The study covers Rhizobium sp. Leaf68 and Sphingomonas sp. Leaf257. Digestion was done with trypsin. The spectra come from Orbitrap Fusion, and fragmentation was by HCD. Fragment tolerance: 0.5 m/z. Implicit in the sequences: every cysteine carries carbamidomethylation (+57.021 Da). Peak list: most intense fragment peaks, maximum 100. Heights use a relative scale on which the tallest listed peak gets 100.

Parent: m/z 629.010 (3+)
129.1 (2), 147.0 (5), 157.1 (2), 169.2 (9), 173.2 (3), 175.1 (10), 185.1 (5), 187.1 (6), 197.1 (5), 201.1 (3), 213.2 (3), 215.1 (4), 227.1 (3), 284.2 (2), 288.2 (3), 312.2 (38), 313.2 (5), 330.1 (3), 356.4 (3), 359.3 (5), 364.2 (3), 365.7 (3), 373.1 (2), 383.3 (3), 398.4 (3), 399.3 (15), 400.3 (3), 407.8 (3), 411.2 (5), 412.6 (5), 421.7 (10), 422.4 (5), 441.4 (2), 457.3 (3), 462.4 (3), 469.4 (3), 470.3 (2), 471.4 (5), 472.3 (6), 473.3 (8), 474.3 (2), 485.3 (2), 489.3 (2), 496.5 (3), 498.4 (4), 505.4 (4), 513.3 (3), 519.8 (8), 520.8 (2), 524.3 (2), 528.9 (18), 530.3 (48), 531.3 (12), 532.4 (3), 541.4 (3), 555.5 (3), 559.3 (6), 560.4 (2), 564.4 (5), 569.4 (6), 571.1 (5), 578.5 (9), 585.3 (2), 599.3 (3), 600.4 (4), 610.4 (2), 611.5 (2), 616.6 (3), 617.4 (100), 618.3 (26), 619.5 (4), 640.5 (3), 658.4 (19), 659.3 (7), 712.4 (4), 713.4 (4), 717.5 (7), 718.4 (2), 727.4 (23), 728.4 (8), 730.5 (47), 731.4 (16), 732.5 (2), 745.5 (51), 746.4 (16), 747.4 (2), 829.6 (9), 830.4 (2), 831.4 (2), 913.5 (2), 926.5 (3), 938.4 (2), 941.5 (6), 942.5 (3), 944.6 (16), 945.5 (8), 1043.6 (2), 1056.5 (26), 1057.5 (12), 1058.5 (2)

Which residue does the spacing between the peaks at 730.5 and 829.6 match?
Gap: 99.1 | Match: valine (V) | Residue mass: 99.1

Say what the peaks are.
y(1): 175.1
b(2)-17: 227.1
y(2): 288.2
y(3): 359.3
b(8)(2+): 421.7
b(4): 472.3
y(4): 473.3
y(4) isotope: 474.3
b(10)-18(2+): 519.8
b(10)(2+): 528.9
y(5): 530.3
y(5) isotope: 531.3
b(5): 559.3
b(5) isotope: 560.4
b(11)(2+): 578.5
y(6): 617.4
y(6) isotope: 618.3
b(6): 658.4
b(6) isotope: 659.3
y(7)-18: 712.4
b(7)-18: 727.4
y(7): 730.5
y(7) isotope: 731.4
b(7): 745.5
b(7) isotope: 746.4
y(8): 829.6
y(8) isotope: 830.4
b(9): 941.5
b(9) isotope: 942.5
y(9): 944.6
y(9) isotope: 945.5
y(10): 1043.6
b(10): 1056.5
b(10) isotope: 1057.5

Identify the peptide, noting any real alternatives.
SRLDSVSPVDVLSGNALR
Reliability: 99%

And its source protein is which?
TonB-dependent receptor (N4G62_01805, A0ABU5LLF3, Sphingomonas sanguinis), residues 59 to 76.

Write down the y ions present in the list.
y1, y2, y3, y4, y5, y6, y7, y8, y9 and y10.

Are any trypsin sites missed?
1 skipped, after R2.